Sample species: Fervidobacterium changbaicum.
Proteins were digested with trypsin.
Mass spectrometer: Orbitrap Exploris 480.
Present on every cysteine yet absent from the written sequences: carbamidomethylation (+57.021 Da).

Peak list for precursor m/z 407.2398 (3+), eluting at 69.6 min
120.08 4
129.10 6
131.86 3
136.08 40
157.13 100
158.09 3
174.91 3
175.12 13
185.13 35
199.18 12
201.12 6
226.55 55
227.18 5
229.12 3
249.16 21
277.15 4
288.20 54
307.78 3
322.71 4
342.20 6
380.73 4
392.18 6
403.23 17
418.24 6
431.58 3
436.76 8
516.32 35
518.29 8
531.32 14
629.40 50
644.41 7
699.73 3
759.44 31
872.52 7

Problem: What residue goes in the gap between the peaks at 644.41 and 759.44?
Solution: Observed difference: 115.03. Matching residue: aspartate (D). Residue mass: 115.03.

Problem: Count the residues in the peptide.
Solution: Length: 10 residues.

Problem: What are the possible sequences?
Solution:
1. AIYLDILKDR - 0.99

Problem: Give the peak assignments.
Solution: 175.12 y1; 418.24 y3; 531.32 y4; 644.41 y5; 322.71 y5^2; 759.44 y6; 872.52 y7; 436.76 y7^2; 518.29 y8^2; 185.13 b2; 158.09 y1-NH3; 157.13 a2; 199.18 IL-CO internal; 201.12 LD-CO internal; 227.18 IL internal; 229.12 LD internal; 249.16 IY-CO internal; 277.15 IY internal; 342.20 LDI internal; 392.18 YLD internal; 136.08 Y immonium